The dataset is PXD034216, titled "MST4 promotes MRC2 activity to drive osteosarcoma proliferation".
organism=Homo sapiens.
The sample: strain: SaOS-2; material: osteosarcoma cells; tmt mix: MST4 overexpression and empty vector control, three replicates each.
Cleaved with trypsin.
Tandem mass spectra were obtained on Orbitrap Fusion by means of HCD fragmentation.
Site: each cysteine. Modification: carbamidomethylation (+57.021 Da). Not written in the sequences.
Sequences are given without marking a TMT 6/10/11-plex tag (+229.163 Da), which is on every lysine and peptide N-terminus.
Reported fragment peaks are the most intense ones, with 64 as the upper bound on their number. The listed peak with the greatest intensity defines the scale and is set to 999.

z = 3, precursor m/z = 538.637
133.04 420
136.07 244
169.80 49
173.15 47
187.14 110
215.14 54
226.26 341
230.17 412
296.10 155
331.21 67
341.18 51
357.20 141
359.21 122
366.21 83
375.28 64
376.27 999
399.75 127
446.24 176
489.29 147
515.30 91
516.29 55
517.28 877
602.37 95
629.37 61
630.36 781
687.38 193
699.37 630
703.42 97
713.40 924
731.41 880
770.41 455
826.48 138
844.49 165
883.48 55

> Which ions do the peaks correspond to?
376.27 -> y1+ | 699.37 -> y3+ | 770.41 -> y4+ | 883.48 -> y5+ | 359.21 -> b1+ | 446.24 -> b2+ | 517.28 -> b3+ | 630.36 -> b4+ | 731.41 -> b5+ | 844.49 -> b6+ | 713.40 -> b5-H2O+ | 826.48 -> b6-H2O+ | 331.21 -> a1+ | 489.29 -> a3+ | 602.37 -> a4+ | 703.42 -> a5+ | 187.14 -> int. LT-CO | 215.14 -> int. LT | 133.04 -> imm(C(cam)) | 136.07 -> imm(Y) | 230.17 -> whole tag

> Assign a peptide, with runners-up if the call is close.
- ESALTLACYK | 99%

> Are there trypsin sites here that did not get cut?
Missed cleavages: none.